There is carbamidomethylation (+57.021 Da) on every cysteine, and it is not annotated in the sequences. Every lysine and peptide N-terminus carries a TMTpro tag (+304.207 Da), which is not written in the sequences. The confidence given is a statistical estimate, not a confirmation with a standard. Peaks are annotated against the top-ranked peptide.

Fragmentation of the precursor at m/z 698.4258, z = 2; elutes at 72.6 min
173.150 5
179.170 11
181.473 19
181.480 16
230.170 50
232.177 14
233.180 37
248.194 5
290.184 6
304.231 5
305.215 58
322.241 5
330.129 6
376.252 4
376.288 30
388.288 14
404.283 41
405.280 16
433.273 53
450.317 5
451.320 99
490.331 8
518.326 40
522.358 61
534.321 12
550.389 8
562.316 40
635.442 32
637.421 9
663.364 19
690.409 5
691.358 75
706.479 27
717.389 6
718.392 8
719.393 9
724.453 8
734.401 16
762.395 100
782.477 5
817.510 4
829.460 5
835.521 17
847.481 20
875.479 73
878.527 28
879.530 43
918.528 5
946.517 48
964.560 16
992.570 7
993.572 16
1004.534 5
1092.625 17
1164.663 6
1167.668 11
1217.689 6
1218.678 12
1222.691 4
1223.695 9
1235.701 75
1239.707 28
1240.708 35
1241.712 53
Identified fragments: tag ion 305.215, a(1) 376.288, b(1) 404.283, y(1) 451.320, a(2) 490.331, b(2) 518.326, y(2) 550.389, y(3) 637.421, y(4) 724.453, y(6) 878.527, y(7) 992.570
Sequence: VNPGSSVK
Probability: 0.99
Other contenders: none found
Chemical formula: C49[13C]14H108N12[15N]4O18; Mass error: -0.6 ppm; Intensity explained: 22%; Cleavages seen: 6 of 7

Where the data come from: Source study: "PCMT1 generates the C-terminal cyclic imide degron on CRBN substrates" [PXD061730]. Species in the dataset: Homo sapiens and Mus musculus. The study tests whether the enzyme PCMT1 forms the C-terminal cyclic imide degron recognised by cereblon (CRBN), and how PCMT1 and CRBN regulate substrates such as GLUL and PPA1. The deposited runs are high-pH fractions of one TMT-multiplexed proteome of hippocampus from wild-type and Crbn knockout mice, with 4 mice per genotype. Sample conditions: run type: fraction series; material: hippocampus; tmt channels: wild type and Crbn knockout mice (4 each); fraction: 14. Digestion: trypsin. Fragmentation was carried out by HCD, with Orbitrap Eclipse as the instrument.